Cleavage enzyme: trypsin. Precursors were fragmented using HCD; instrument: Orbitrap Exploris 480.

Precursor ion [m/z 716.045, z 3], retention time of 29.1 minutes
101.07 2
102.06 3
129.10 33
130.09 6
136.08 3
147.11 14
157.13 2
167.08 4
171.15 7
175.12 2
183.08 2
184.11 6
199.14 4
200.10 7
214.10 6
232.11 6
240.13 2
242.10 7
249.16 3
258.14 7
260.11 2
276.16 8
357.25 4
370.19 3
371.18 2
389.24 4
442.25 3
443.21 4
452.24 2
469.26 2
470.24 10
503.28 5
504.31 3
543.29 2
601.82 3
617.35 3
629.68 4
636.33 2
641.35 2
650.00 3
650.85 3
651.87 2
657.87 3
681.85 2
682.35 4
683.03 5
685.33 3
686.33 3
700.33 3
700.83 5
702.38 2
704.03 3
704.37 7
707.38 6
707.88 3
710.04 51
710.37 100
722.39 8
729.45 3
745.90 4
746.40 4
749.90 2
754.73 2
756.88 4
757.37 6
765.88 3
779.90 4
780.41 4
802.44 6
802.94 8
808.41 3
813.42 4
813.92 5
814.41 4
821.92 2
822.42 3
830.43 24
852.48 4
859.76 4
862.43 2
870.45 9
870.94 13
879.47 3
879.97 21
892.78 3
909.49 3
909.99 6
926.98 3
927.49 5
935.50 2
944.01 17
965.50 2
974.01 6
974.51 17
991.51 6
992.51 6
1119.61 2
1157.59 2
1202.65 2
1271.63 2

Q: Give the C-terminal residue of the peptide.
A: K, that is, lysine.

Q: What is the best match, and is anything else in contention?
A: QMKVTDETVRNDLINLEK (confidence 0.99)

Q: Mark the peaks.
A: a1 at 101.07, immonium E at 102.06, y1-H2O at 129.10, y1-NH3 at 130.09, y1 at 147.11, a2 at 232.11, b2-H2O at 242.10, y2-H2O at 258.14, b2 at 260.11, y2 at 276.16, b3-H2O at 370.19, b3-NH3 at 371.18, y3 at 389.24, b4-H2O at 469.26, b4-NH3 at 470.24, y4 at 503.28, y16^3+ at 629.68, y11^2+ at 657.87, b6-H2O at 685.33, b12-H2O^2+ at 700.33, b12-NH3^2+ at 700.83, prec-H2O^3+ at 710.04, prec-NH3^3+ at 710.37, y12^2+ at 722.39, y6 at 729.45, b13-H2O^2+ at 756.88, b13-NH3^2+ at 757.37, b13^2+ at 765.88, y13^2+ at 779.90, y13^2+ M+1 at 780.41, b14-H2O^2+ at 813.42, b14-H2O^2+ M+1 at 813.92, y14-NH3^2+ at 821.92, b14^2+ at 822.42, y14^2+ at 830.43, b15-H2O^2+ at 870.45, b15-H2O^2+ M+1 at 870.94, y15^2+ at 879.97, b16-H2O^2+ at 926.98, b16-H2O^2+ M+1 at 927.49, y16-NH3^2+ at 935.50, y16^2+ at 944.01, b17-H2O^2+ at 991.51